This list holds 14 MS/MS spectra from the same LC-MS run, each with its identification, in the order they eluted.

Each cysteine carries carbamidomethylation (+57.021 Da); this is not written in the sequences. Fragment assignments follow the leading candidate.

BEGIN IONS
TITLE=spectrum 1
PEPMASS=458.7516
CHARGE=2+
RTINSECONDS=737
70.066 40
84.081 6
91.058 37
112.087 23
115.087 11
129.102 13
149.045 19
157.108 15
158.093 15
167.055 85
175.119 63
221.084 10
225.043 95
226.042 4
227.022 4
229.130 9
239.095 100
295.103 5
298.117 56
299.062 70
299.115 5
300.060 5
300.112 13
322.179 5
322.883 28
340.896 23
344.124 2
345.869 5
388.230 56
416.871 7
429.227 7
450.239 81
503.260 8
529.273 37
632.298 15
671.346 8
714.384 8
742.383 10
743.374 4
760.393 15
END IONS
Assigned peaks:
84.081	Imm-K-NH3
112.087	Imm-R-NH3
157.108	y1-H2O
158.093	y1-NH3
175.119	y1
229.130	y2-NH3
388.230	y4
450.239	precursor-NH3++
503.260	y5
529.273	b4
632.298	y6
671.346	b6
714.384	a7
742.383	b7
743.374	y7-NH3
760.393	y7
Proposed sequence: RKEDAAAR, near certain
Mods: none; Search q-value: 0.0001; Residues whose order the peaks leave open: none

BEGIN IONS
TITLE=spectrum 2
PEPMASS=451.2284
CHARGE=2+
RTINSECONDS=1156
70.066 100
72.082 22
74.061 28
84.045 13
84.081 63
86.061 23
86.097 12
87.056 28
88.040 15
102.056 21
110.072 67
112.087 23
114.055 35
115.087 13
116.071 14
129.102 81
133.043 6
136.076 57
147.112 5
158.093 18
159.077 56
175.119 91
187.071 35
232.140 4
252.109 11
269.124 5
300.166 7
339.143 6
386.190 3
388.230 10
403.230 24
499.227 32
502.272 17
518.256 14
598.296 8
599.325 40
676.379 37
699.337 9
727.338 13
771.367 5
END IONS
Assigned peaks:
72.082	Imm-V
84.045	Imm-E-H2O
86.061	a1
87.056	Imm-N
88.040	Imm-D
102.056	Imm-E
112.087	Imm-R-NH3
114.055	b1
158.093	y1-NH3
175.119	y1
386.190	y6-NH3++
403.230	y3
499.227	b4
518.256	y4
598.296	b5
727.338	b6
Proposed sequence: [+42.0106]-ANRDVER, near certain
Mods: acetylation on the N-terminus; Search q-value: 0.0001; Residues whose order the peaks leave open: N2-R3

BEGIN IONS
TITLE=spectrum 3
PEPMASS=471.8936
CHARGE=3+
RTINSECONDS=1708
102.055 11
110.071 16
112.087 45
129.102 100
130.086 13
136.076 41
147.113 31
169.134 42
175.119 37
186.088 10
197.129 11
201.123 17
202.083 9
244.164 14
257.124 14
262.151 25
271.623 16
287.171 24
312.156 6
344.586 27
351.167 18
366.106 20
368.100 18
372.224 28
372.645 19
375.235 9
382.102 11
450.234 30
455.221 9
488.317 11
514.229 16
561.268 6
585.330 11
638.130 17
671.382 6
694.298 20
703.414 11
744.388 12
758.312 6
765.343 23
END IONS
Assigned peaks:
102.055	Imm-E
129.102	y1-H2O
130.086	y1-NH3
136.076	Imm-Y
147.113	y1
287.171	y3-CH4SO
351.167	y3
450.234	y4-CH4SO
455.221	b5-NH3
514.229	y4
585.330	b6
694.298	y6-CH4SO
Proposed sequence: SKGQALADEYGM[+15.9949]K, very likely
Mods: oxidation on M12; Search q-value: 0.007; Residues whose order the peaks leave open: S1-L6, A7-E9, G11-M12

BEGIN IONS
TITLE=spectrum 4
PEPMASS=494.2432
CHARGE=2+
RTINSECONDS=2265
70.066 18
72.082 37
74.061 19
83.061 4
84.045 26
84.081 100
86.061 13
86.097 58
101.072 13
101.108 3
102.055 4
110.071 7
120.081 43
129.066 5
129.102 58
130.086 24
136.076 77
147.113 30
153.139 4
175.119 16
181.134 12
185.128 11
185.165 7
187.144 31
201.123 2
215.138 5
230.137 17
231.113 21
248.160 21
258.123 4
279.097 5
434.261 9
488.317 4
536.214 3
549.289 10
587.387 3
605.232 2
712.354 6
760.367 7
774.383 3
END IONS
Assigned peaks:
72.082	Imm-V
74.061	Imm-T
84.045	Imm-Q-NH3
84.081	Imm-K-NH3
101.072	a1
101.108	Imm-K
120.081	Imm-F
129.102	y1-H2O
130.086	y1-NH3
136.076	Imm-Y
147.113	y1
248.160	y2
258.123	b2-H2O
434.261	y4
536.214	b4-H2O
549.289	y5
712.354	y6
Proposed sequence: QFYDSVTK, near certain
Mods: none; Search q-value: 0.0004; Residues whose order the peaks leave open: Q1-F2, S5-V6

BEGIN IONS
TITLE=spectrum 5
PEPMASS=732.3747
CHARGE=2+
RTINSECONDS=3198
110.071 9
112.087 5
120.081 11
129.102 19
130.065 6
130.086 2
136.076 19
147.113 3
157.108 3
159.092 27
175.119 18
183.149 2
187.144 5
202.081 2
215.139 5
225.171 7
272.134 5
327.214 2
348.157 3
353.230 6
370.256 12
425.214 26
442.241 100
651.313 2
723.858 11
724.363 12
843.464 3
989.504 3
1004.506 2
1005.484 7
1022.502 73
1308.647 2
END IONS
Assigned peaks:
112.087	Imm-R-NH3
136.076	Imm-Y
157.108	y1-H2O
159.092	Imm-W
175.119	y1
272.134	y2-NH3
327.214	b3
348.157	int. PSY
425.214	b4-NH3
442.241	b4
723.858	precursor-NH3++
724.363	precursor-NH3++ 13C
989.504	b9
1005.484	y8-NH3
1022.502	y8
Proposed sequence: RLGDPSYLSWNR, very likely
Mods: none; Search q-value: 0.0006; Protein's organism: Arabidopsis thaliana; Residues whose order the peaks leave open: R1-G3, P5-S9, W10-N11

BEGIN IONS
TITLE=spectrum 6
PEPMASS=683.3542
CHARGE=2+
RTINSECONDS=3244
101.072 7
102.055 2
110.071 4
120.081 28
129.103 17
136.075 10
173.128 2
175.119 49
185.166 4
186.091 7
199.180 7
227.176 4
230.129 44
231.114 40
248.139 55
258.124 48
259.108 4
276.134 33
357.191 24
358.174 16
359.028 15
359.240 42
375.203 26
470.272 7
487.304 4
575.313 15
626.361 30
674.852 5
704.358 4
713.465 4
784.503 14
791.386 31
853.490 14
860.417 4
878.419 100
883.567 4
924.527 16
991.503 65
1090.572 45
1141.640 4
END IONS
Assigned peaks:
101.072	a1
102.055	Imm-E
120.081	Imm-F
175.119	y1
248.139	a2
258.124	b2-H2O
259.108	b2-NH3
276.134	b2
357.191	b3-H2O
358.174	b3-NH3
359.240	y3
375.203	b3
470.272	b4-H2O
575.313	b5
704.358	y6
791.386	b7
860.417	y8-H2O
878.419	y8
991.503	y9
1090.572	y10
Proposed sequence: QFVISSETDAIR, near certain
Mods: none; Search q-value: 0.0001; Protein's organism: Arabidopsis thaliana; Residues whose order the peaks leave open: Q1-F2, T8-D9, A10-I11

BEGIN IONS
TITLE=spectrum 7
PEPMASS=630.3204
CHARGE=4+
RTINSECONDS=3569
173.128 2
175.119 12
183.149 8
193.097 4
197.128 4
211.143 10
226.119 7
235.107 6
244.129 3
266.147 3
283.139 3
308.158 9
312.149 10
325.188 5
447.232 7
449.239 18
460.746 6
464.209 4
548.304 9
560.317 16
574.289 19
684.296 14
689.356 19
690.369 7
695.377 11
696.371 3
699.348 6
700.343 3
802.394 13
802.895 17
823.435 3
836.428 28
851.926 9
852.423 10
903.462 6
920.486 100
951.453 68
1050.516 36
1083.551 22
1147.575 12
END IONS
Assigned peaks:
175.119	y1
226.119	int. PQ
235.107	int. SF
244.129	int. DK
308.158	b3-NH3
325.188	b3
449.239	y3
460.746	y7++
548.304	y4
695.377	y5
699.348	b7-H2O
802.394	y13++
802.895	y13++ 13C
823.435	y6
851.926	y14++
852.423	y14++ 13C
903.462	y7-NH3
920.486	y7
1083.551	y8
Proposed sequence: NPLGTSFVVGYGDKYPQFVHHR, very likely
Mods: none; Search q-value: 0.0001; Residues whose order the peaks leave open: N1-L3, G4-V8, G10-K14
Likely also present: LPVDFEISGQR (2+, m/z 630.83): b2 211.143, y4 447.232, y5 560.317, y6 689.356, y7 836.428, y8 951.453, y10 1147.575

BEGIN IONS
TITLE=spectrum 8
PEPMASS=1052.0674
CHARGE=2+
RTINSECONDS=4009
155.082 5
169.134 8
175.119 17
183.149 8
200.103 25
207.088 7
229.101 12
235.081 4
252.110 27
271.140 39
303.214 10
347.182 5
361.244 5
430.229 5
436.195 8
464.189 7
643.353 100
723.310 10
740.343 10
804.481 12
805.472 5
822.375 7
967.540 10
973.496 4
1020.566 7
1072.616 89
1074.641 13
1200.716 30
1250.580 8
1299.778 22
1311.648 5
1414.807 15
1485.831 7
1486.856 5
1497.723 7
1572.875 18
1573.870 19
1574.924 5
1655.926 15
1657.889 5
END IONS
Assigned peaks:
175.119	y1
200.103	b2
271.140	b3
1072.616	y9
1200.716	y10
1299.778	y11
1414.807	y12
1485.831	y13
1572.875	y14
1573.870	y14 13C
Proposed sequence: AQALM[+15.9949]SADVKPEQFAILVR, near certain
Mods: oxidation on M5; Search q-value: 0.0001; Residues whose order the peaks leave open: A1-Q2, L4-M5, P11-V18

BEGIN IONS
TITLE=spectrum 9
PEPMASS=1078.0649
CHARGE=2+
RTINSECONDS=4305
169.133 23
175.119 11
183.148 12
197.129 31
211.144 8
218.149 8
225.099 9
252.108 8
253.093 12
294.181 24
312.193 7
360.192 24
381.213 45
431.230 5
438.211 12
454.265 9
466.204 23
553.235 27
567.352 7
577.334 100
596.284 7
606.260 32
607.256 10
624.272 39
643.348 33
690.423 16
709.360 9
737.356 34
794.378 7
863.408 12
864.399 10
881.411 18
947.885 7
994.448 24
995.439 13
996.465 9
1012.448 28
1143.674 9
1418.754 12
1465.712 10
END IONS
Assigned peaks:
169.133	int. PV-CO
183.148	int. PL-CO
197.129	int. PV
211.144	int. PL
218.149	y2
225.099	int. HS
253.093	int. DH
294.181	int. PLT-H2O
312.193	int. PLT
360.192	int. PVY
381.213	y3
431.230	int. PVYA
438.211	a4
454.265	int. PLTAA
466.204	b4
553.235	b5
567.352	int. PLTAAL
577.334	y5
606.260	b6-H2O
624.272	b6
690.423	y6
709.360	a7
737.356	b7
794.378	b8
863.408	b9-H2O
881.411	b9
994.448	b10-H2O
1012.448	b10
1143.674	y11
1418.754	y14
1465.712	b15
Proposed sequence: NVDHSAIGSMPLTAALPVYAK, near certain
Mods: none; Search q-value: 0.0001; Residues whose order the peaks leave open: N1-H4, P11-A15, P17-V18, A20-K21

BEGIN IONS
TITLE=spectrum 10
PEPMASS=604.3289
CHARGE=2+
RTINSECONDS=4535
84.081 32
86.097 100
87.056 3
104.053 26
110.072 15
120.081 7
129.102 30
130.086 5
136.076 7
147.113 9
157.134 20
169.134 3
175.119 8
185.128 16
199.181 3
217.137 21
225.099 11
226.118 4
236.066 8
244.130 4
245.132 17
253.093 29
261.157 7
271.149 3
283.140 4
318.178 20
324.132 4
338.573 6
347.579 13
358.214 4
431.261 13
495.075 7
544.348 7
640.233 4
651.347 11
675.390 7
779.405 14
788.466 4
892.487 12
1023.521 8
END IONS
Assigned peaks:
86.097	Imm-L/I
104.053	Imm-M
120.081	Imm-F
157.134	a2
175.119	y1
185.128	b2
217.137	int. LM-CO
245.132	int. LM
358.214	int. LML
651.347	y5
779.405	y6
892.487	y7
1023.521	y8
Proposed sequence: ALMLQSFLER, near certain
Mods: none; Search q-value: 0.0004; Residues whose order the peaks leave open: A1-L2, S6-E9

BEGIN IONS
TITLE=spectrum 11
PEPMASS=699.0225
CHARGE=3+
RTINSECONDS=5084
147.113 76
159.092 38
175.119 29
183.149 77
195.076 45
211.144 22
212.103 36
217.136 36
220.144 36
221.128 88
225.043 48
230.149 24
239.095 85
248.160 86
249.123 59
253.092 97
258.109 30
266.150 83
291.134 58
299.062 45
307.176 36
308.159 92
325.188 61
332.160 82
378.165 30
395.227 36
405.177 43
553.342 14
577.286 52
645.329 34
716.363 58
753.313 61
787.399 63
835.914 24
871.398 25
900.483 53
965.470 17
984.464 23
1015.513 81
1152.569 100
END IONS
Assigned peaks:
147.113	y1
183.149	int. PI-CO
195.076	b2-NH3
211.144	int. PI
212.103	b2
221.128	int. TF-CO
230.149	y2-H2O
248.160	y2
249.123	int. TF
253.092	int. HD
258.109	int. EQ
307.176	b3-H2O
308.159	b3-NH3
325.188	b3
378.165	int. TFE
395.227	y3
405.177	int. FEQ
645.329	y5
716.363	y6
787.399	y7
900.483	y8
1015.513	y9
1152.569	y10
Proposed sequence: NPITFEQIHDLAASYFTK, near certain
Mods: none; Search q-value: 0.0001; Residues whose order the peaks leave open: N1-P2, T4-I8, S14-Y15

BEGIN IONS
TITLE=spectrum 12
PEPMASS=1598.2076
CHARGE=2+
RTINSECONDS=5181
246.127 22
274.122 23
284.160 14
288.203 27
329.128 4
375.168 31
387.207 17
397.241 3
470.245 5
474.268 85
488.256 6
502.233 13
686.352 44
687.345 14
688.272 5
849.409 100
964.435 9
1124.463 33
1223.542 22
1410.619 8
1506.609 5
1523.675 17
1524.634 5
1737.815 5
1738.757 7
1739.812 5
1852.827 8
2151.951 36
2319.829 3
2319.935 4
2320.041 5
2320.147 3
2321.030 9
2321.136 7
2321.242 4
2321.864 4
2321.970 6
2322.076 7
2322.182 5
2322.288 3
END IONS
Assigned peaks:
246.127	int. IC-CO
274.122	int. IC
288.203	y2
329.128	int. CPA
375.168	b3
387.207	int. ICL
470.245	b4-H2O
474.268	y4
488.256	b4
502.233	int. CLLD
686.352	y6
849.409	y7
964.435	y8
1124.463	y9
1223.542	y10
1506.609	y12-NH3
1523.675	y12
1737.815	y14
1852.827	y15
2151.951	y18
2320.041	y20
2321.030	y20 13C
Proposed sequence: TICLLDCPAPSDDTLNWVCDYPDGEIR, near certain
Mods: only the fixed ones; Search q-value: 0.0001; Residues whose order the peaks leave open: T1-C3, L5-C7, P8-A9, P10-D12, T14-L15, N16-W17, P22-D23, G24-E25, I26-R27

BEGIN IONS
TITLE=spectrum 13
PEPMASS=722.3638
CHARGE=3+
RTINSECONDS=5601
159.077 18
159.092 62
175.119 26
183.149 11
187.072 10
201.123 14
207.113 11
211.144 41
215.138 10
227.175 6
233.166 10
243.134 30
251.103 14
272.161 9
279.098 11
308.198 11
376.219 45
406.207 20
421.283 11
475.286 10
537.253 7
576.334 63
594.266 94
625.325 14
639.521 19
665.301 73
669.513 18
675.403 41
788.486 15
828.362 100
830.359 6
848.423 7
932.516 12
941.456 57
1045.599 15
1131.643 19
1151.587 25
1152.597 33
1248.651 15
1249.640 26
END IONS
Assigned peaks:
175.119	y1
308.198	int. PPL
406.207	y4
421.283	int. PPLI
537.253	y5
594.266	y6
665.301	y7
828.362	y8
941.456	y9
1151.587	y11
1152.597	y11 13C
1248.651	y12
Proposed sequence: YGLYSSFVPPLIYAGMGSSR, very likely
Mods: none; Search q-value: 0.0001; Residues whose order the peaks leave open: Y1-V8, P10-L11, G17-S19

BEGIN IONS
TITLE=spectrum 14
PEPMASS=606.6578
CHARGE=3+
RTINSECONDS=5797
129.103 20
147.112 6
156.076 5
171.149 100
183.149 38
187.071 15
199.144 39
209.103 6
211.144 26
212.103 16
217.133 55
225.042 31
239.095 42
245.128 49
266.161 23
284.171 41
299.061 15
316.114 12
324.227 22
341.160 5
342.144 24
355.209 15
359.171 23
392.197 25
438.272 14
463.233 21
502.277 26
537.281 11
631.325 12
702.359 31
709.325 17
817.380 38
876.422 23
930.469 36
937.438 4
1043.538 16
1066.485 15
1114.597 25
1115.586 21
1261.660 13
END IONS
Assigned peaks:
129.103	y1-H2O
147.112	y1
171.149	a2
187.071	int. DA
199.144	b2
209.103	int. AH
212.103	int. NP
217.133	int. PF-CO
245.128	int. PF
266.161	y2-H2O
284.171	y2
316.114	int. DAE
355.209	y3
359.171	int. NPF
392.197	int. PFF
463.233	int. PFFA
502.277	y4
631.325	y5
702.359	y6
817.380	y7
930.469	y8
1043.538	y9
1114.597	y10
1261.660	y11
Proposed sequence: VVNPFFALLDAEFAHK, near certain
Mods: none; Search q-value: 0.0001; Residues whose order the peaks leave open: N3-F5

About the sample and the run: The sample was sourced from Arabidopsis thaliana. Experimental condition: strain: Col-0; material: roots; treatment: naphthyl acetic acid; dose: 5 µM; time: 3 days after treatment (17 days growth); medium: 0.3x Murashige and Skoog, 1% sucrose, liquid; extract: anti-GFP co-immunoprecipitation of crosslinked microsomes. Proteolytic enzyme: trypsin. Acquisition instrument: Q Exactive.